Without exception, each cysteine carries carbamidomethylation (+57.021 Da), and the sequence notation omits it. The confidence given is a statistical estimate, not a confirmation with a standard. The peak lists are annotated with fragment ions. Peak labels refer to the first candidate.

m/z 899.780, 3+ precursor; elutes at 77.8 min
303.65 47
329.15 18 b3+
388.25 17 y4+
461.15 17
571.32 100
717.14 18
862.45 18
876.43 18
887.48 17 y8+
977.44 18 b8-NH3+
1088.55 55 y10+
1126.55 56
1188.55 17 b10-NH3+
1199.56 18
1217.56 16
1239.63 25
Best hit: QAEQIWHTPNLYQNSLQEEVAAK (confidence 0.60) or something unlisted (confidence 0.40)
Observed mass: 2696.318 Da
Likely also present: SEEDVLSYASFPQQAK (2+, m/z 899.93): 461.15 (b4+) | 571.32 (y5+) | 1126.55 (y10+) | 1239.63 (y11+)

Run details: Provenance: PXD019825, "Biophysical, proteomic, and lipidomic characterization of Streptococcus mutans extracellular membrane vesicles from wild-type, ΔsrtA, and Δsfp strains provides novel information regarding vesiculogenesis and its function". Species of origin: Streptococcus mutans serotype C. Sample conditions: material: cytoplasmic membrane; medium: Terleckyj defined medium; genotype: sfp deletion. Enzymatic digestion was performed using trypsin. Mass spectrometer: Q Exactive HF.